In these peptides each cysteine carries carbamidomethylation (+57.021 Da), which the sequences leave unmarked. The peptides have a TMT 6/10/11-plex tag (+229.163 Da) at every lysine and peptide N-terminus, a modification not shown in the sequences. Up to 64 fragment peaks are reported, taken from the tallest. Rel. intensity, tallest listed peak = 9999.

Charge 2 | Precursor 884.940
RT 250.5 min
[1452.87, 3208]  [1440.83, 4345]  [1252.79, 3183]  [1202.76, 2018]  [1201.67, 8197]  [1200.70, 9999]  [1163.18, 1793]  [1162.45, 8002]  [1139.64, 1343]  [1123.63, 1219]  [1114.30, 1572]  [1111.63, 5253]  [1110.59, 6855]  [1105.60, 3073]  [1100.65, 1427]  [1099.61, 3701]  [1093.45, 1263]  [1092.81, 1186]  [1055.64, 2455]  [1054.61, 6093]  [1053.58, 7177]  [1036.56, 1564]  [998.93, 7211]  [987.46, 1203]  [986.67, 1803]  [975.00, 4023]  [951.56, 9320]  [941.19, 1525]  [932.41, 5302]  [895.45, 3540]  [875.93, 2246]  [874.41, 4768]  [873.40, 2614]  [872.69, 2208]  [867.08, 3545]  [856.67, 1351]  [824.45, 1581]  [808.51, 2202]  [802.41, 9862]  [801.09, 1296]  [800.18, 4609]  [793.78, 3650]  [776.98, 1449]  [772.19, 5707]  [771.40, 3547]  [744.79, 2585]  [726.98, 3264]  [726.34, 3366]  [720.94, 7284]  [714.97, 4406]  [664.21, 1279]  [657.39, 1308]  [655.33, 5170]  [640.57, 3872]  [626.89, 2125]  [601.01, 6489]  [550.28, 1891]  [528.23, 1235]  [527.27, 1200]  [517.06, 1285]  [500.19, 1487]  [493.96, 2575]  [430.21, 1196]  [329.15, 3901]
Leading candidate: SLYQSSPLFGMYF
Est. probability: 0.50
Close rivals: SIYQSSPLFGMYF (confidence 0.50)
Labelled peaks (top candidate): 329.15 = y2, 517.06 = y4, 664.21 = y5, 874.41 = y7, 1452.87 = y12, 430.21 = b2, 808.51 = b5, 895.45 = b6, 1105.60 = b8, 1252.79 = b9, 1440.83 = b11, 875.93 = p-H2O 2+

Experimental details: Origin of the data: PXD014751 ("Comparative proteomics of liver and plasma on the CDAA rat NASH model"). Organism(s): Rattus norvegicus. The proteins were cleaved with trypsin. Precursors were fragmented using CID; instrument: Orbitrap Fusion Lumos. Low-resolution MS/MS; allow 0.5 m/z on fragment masses.